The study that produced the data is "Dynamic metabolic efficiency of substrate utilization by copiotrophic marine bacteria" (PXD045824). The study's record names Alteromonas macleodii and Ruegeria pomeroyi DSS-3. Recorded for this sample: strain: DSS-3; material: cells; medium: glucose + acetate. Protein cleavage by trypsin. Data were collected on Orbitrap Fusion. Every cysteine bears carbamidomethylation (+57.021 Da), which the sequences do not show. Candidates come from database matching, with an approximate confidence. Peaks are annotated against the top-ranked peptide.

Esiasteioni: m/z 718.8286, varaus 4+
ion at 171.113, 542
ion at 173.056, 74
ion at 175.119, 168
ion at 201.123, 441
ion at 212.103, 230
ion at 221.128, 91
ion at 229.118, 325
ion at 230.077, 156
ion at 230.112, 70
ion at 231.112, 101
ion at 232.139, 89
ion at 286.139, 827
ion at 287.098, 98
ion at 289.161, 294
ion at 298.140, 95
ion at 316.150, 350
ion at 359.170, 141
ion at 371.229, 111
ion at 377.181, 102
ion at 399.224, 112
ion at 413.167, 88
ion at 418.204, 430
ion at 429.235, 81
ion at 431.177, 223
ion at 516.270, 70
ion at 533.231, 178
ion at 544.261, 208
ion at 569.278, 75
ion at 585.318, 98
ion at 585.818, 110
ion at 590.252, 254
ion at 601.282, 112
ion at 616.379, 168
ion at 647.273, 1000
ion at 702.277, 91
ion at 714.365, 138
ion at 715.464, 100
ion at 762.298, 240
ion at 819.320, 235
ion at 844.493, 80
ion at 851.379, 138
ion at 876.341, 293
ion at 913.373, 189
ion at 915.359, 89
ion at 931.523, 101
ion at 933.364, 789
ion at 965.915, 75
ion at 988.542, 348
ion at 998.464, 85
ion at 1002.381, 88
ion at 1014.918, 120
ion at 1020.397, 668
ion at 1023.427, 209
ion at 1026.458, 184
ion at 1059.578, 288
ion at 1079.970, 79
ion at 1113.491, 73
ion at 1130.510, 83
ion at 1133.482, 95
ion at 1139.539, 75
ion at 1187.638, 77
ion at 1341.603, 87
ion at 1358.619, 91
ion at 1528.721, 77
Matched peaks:
171.113,b2
173.056,internal-GD
175.119,y1
201.123,internal-LS
212.103,internal-NP
229.118,internal-DL
230.077,internal-DN
286.139,b3
287.098,internal-GGGD
289.161,y2
298.140,internal-DLS-H2O
316.150,internal-DLS
371.229,a4
399.224,b4
418.204,y3
429.235,internal-LSDL
431.177,internal-DLSD
533.231,y4
590.252,y5
601.282,b6
647.273,y6
714.365,b7
762.298,y7
819.320,y8
851.379,y17(2+)
876.341,y9
915.359,y10-H2O
933.364,y10
965.915,y19(2+)
1002.381,y11-H2O
1014.918,y20-NH3(2+)
1020.397,y11
1023.427,y20(2+)
1079.970,y21(2+)
1133.482,y12
1528.721,b14
Peptide matches:
* AVDLSDLIDNDSRNPNLSGGGDGGDENR | 99%
Modified residues: none
Monoisotopic mass: 2871.2867 Da
Precursor neutral mass: 2871.285 Da